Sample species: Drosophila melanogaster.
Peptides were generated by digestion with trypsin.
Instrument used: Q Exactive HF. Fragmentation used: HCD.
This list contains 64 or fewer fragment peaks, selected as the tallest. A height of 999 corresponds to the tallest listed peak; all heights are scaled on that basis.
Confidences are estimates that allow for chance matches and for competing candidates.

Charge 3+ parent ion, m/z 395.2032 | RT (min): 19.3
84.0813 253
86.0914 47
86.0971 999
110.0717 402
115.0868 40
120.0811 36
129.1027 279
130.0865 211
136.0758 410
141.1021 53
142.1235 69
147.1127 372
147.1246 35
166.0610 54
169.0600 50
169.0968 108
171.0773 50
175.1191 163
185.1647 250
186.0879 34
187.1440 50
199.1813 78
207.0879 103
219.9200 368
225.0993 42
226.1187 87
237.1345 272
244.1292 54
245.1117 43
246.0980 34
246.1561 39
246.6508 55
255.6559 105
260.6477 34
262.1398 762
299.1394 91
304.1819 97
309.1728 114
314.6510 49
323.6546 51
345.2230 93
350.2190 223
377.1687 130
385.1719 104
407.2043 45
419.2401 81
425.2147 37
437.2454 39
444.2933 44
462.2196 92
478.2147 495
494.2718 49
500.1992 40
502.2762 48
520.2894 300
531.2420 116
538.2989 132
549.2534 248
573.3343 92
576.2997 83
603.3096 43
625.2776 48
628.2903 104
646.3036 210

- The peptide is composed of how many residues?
  11 residues.

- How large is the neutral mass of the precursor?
  Neutral mass = 3 × (m/z − 1.00728) = 1182.588 Da.

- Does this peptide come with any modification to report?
  None.

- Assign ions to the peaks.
  84.0813: imm(K-17), 86.0971: imm(L/I), 110.0717: imm(H), 129.1027: y1-18, 130.0865: y1-17, 141.1021: int PA-28, 147.1127: y1, 169.0968: int PA, 185.1647: a2, 207.0879: int HS-18, 225.0993: int HS, 237.1345: int VH, 244.1292: y2-18, 245.1117: y2-17, 260.6477: b5-18^2, 262.1398: y2, 309.1728: b6-18^2, 314.6510: y6-18^2, 323.6546: y6^2, 350.2190: b3, 377.1687: y3, 385.1719: int PATD, 419.2401: b4-18, 425.2147: int VHST, 478.2147: y4, 500.1992: int PATDD, 520.2894: b5-18, 531.2420: y5-18, 538.2989: b5, 549.2534: y5, 628.2903: y6-18, 646.3036: y6

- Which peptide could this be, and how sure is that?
  * IVHSTPATDDK	near certain, 99%

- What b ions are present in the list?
  b3 and b5.